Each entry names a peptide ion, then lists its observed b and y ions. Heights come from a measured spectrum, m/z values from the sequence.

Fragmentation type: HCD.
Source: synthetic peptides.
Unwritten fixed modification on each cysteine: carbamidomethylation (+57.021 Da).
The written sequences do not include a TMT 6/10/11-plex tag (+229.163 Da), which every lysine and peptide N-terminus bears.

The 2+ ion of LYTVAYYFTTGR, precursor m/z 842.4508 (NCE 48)
175.119: 0.51 y1
232.140: 0.20 y2
333.188: 0.16 y3
343.254: 1.00 b1
434.236: 0.13 y4
506.318: 0.52 b2
581.304: 0.08 y5
607.365: 0.65 b3
706.434: 0.49 b4
744.367: 0.04 y6
777.471: 0.63 b5
907.431: 0.02 y7
940.534: 0.09 b6
978.468: 0.03 y8
1077.536: 0.03 y9
1178.584: 0.02 y10
1341.647: 0.03 y11

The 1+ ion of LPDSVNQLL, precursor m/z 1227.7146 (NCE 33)
343.254: 1.00 b1
440.307: 0.04 b2
487.287: 0.02 y4
555.334: 0.79 b3
642.366: 0.37 b4
741.434: 0.29 b5
855.477: 0.25 b6
885.468: 0.21 y8
983.536: 0.40 b7
1096.620: 0.23 b8

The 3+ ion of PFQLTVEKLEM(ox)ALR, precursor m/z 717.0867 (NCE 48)
175.119: 1.00 y1
288.203: 0.15 y2
318.163: 0.02 y5++
327.223: 0.04 b1
359.240: 0.26 y3
474.291: 0.48 b2
602.350: 0.68 b3
701.429: 0.24 b8++
715.434: 0.27 b4
757.971: 0.12 b9++
816.482: 0.24 b5
822.492: 0.17 b10++
915.550: 0.09 b6
1044.593: 0.14 b7

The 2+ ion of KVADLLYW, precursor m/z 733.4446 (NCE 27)
205.097: 0.06 y1
368.160: 0.19 y2
436.784: 0.32 b4++
493.326: 0.22 b5++
549.868: 0.90 b6++
587.428: 0.02 b1
631.400: 1.00 b7++
686.497: 0.01 b2
757.534: 0.01 b3
872.561: 0.03 b4
985.645: 0.04 b5
1098.729: 0.12 b6
1261.792: 0.03 b7

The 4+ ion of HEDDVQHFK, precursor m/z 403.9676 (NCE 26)
184.118: 0.26 b1++
248.639: 0.10 b2++
262.176: 0.08 y2++
306.153: 0.34 b3++
330.705: 0.35 y3++
363.666: 0.53 b4++
364.175: 0.35 b7+++
367.229: 0.52 b1
376.276: 0.84 y1
394.734: 0.09 y4++
413.201: 0.23 b5++
444.269: 0.11 y5++
477.230: 0.28 b6++
496.272: 0.03 b2
501.782: 0.26 y6++
523.344: 1.00 y2
545.759: 0.15 b7++
559.296: 0.39 y7++
611.299: 0.02 b3
623.817: 0.13 y8++
660.403: 0.13 y3
726.326: 0.26 b4
825.394: 0.28 b5
953.453: 0.14 b6

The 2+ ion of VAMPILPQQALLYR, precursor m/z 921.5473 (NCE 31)
175.119: 0.10 y1
329.239: 0.53 b1
338.182: 0.03 y2
400.276: 0.75 b2
451.266: 0.02 y3
531.316: 1.00 b3
551.324: 0.01 y9++
564.350: 0.01 y4
628.369: 0.02 b4
635.388: 0.01 y5
656.393: 0.02 y11++
741.453: 0.11 b5
854.537: 0.21 b6
988.557: 0.15 y8
1101.641: 0.04 y9
1311.778: 0.10 y11

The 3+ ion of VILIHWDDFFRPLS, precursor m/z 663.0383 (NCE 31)
110.071: 0.64 imm. H
316.187: 0.07 y3
329.239: 0.05 b1
403.279: 0.64 b5++
442.323: 0.09 b2
472.288: 0.04 y4
496.318: 0.12 b6++
553.832: 0.21 b7++
555.407: 0.45 b3
591.783: 0.02 y9++
611.345: 0.20 b8++
619.356: 0.11 y5
660.312: 0.29 y10++
668.491: 1.00 b4
684.879: 0.07 b9++
758.414: 0.02 b10++
766.425: 0.14 y6
805.550: 0.12 b5
836.464: 0.04 b11++
881.452: 0.15 y7
996.479: 0.30 y8
1182.558: 0.30 y9
1319.617: 0.02 y10

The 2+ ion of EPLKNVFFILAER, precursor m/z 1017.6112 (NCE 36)
175.119: 0.31 y1
359.213: 0.51 b1
456.266: 0.07 b2
488.283: 0.05 y4
570.363: 0.07 b6++
601.367: 0.04 y5
643.897: 0.18 b7++
717.431: 0.29 b8++
733.440: 0.08 y10++
773.974: 0.21 b9++
830.516: 0.19 b10++
838.508: 1.00 y12++
866.034: 0.14 b11++
895.504: 0.06 y7
926.608: 0.06 b4
930.555: 0.10 b12++
994.572: 0.08 y8
1040.651: 0.09 b5
1108.615: 0.14 y9
1139.719: 0.06 b6
1286.787: 0.05 b7
1465.873: 0.04 y10
1676.010: 0.32 y12
1860.104: 0.07 b12

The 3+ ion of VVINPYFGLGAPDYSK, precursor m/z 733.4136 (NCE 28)
329.239: 0.03 b1
376.276: 0.12 y1
419.729: 0.37 y5++
428.307: 0.03 b2
455.248: 0.06 y6++
463.308: 0.13 y2
541.391: 0.06 b3
626.371: 0.17 y3
655.434: 0.46 b4
741.398: 0.08 y4
838.451: 1.00 y5
909.488: 0.05 y6
915.550: 0.19 b6
966.509: 0.22 y7
1062.619: 0.06 b7
1119.640: 0.12 b8
1136.615: 0.04 y9
1232.724: 0.02 b9
1289.745: 0.02 b10
1360.783: 0.07 b11

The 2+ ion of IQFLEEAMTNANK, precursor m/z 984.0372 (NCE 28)
343.254: 1.00 b1
376.276: 0.60 y1
471.313: 0.96 b2
490.319: 0.45 y2
561.356: 0.33 y3
618.381: 0.73 b3
675.399: 0.42 y4
731.465: 0.65 b4
776.446: 0.56 y5
860.508: 0.69 b5
907.487: 0.55 y6
978.524: 0.60 y7
989.551: 0.75 b6
1060.588: 0.73 b7
1107.567: 0.53 y8
1191.628: 0.38 b8
1236.609: 0.65 y9
1292.676: 0.25 b9
1349.693: 0.51 y10
1406.719: 0.18 b10
1477.756: 0.18 b11
1496.762: 0.49 y11
1591.799: 0.15 b12
1624.820: 0.42 y12

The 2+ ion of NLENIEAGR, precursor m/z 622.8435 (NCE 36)
175.119: 0.45 y1
232.140: 0.09 y2
303.178: 0.92 y3
344.213: 0.53 b1
432.220: 0.11 y4
457.297: 0.30 b2
545.304: 0.11 y5
586.340: 0.51 b3
659.347: 0.38 y6
700.383: 1.00 b4
788.390: 0.28 y7
813.467: 0.45 b5
901.474: 0.32 y8
942.509: 0.64 b6
1013.547: 0.17 b7
1070.568: 0.19 b8

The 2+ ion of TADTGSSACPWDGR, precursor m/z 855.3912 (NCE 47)
175.119: 0.24 y1
232.140: 1.00 y2
331.218: 0.19 b1
347.167: 0.07 y3
402.255: 0.08 b2
517.282: 0.30 b3
618.330: 0.05 b4
630.299: 0.05 y5
675.351: 0.08 b5
762.383: 0.06 b6
790.330: 0.02 y6
849.415: 0.07 b7
920.452: 0.02 b8

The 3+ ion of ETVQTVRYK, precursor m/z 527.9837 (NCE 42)
359.213: 0.37 b1
376.276: 1.00 y1
397.758: 0.13 y4++
460.260: 0.83 b2
512.311: 0.08 y6++
522.306: 0.43 b7++
539.339: 0.99 y2
559.329: 0.86 b3
561.845: 0.15 y7++
612.369: 0.41 y8++
687.387: 0.55 b4
788.435: 0.32 b5
887.504: 0.06 b6
1122.683: 0.06 y7

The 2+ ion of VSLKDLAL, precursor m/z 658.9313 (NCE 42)
203.139: 0.02 y2
329.239: 0.22 b1
416.271: 0.18 b2
443.810: 0.06 b4++
501.323: 1.00 b5++
529.355: 0.09 b3
557.865: 0.18 b6++
593.384: 0.10 b7++
788.508: 0.06 y5
901.592: 0.03 y6
988.624: 0.11 y7
1001.640: 0.02 b5